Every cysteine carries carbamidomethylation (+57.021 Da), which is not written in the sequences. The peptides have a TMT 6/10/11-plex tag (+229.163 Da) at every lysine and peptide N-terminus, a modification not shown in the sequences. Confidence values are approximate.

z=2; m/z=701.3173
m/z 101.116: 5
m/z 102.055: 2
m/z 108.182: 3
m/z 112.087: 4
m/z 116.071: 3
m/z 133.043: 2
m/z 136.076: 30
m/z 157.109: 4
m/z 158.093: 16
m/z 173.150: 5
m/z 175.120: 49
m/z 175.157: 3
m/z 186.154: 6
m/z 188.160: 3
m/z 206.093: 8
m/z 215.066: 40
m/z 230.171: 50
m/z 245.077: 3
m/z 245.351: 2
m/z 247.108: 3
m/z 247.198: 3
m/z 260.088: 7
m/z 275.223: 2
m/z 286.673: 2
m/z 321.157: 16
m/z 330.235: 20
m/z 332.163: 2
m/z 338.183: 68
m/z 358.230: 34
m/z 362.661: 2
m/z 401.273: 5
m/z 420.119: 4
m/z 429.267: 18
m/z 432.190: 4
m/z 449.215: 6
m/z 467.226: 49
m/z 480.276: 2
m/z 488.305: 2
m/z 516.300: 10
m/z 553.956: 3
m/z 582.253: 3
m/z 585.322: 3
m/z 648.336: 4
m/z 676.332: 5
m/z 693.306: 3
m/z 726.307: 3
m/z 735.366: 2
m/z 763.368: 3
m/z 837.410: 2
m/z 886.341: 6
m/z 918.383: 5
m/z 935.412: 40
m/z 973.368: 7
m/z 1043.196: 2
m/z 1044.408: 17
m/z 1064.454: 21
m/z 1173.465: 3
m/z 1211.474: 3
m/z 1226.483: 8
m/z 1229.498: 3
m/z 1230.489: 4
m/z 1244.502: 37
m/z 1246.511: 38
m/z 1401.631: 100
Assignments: 102.06 [imm E], 112.09 [imm R-NH3], 133.04 [imm C(cam)], 136.08 [imm Y], 157.11 [y1-H2O], 158.09 [y1-NH3], 175.12 [y1], 230.17 [cleaved tag], 245.08 [internal DE], 260.09 [internal SGD], 321.16 [y2-NH3], 330.24 [a1], 338.18 [y2], 358.23 [b1], 401.27 [a2], 420.12 [internal CSGD], 429.27 [b2], 449.22 [y3-H2O], 467.23 [y3], 488.31 [a3], 516.30 [b3], 582.25 [y4], 648.34 [a4], 676.33 [b4], 726.31 [y6], 735.37 [a5], 763.37 [b5], 886.34 [y7], 918.38 [b7-NH3], 935.41 [b7], 973.37 [y8], 1044.41 [y9], 1064.45 [b8], 1401.63 [precursor]
Rank 1: QASCSGDEYR
Confidence in the match: firm, 99%
Modifications: only the fixed ones
Calculated monoisotopic mass: 1400.6193 Da
Precursor mass error: +0.5 ppm
Matched intensity: 75%
From protein: Phosphoacetylglucosamine mutase (PGM3, O95394)
Residues: 197-206
Residues the ladder does not order: none

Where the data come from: Species sampled: Homo sapiens. The sample: strain: iPSC line with NKX2-1 GFP and SFTPC tdTomato reporters; material: iPSC-derived alveolar epithelial type 2 cells; genotype: doxycycline-inducible KRAS G12D in AAVS1; extract: whole proteome; tmt mix: doxycycline vs vehicle. enzyme=trypsin. Instrument for these spectra: Q Exactive HF-X. These are deconvoluted peaks, so an ion of higher charge, the precursor included, can appear at its 1+ m/z.